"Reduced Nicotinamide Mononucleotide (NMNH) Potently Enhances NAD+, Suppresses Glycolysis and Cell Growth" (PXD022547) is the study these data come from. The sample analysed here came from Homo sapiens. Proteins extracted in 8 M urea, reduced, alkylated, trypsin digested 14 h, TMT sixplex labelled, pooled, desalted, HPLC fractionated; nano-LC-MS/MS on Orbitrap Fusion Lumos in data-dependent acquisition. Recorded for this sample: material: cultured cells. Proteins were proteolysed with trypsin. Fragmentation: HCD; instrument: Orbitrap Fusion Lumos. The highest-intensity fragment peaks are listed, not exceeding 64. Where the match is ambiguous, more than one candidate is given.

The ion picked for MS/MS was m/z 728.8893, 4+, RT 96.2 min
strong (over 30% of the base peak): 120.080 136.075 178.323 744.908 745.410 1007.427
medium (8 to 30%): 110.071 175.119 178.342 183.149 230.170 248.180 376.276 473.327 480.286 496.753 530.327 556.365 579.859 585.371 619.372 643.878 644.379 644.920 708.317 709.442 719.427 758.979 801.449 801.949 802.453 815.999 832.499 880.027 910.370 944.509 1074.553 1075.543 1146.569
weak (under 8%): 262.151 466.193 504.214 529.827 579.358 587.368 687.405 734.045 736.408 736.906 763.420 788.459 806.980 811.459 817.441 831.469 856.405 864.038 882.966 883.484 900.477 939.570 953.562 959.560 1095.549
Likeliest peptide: [TMT6plex]-VVQYLVK[TMT6plex]EVNQFPSDIEC[Carbamidomethyl]MR (0.99)
Monoisotopic mass: 2911.5342 Da | Mass error: -2.1 ppm | Share of listed intensity explained: 36% | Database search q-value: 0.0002 | Organism: Homo sapiens | Residues the ladder does not order: V1-Q3, V6-K7, S14-D15, I16-E17, C18-M19
Fragment matches: y1 +R = 175.12, y3 +C[Carbamidomethyl]M = 466.19, y5 +IE = 708.32, y7 +SD = 910.37, y8 +P = 1007.43, y8^2 = 504.21, b3 +[TMT6plex]-VVQ = 556.37, b4 +Y = 719.43, b5 +L = 832.50, b7^2 +VK[TMT6plex] = 644.92, b8^2 +E = 709.44, b9^2 +V = 758.98, b10^2 +N = 816.00, b11^2 +Q = 880.03, b12^2 +F = 953.56, immonium F = 120.08, immonium Y = 136.08, cleaved tag = 230.17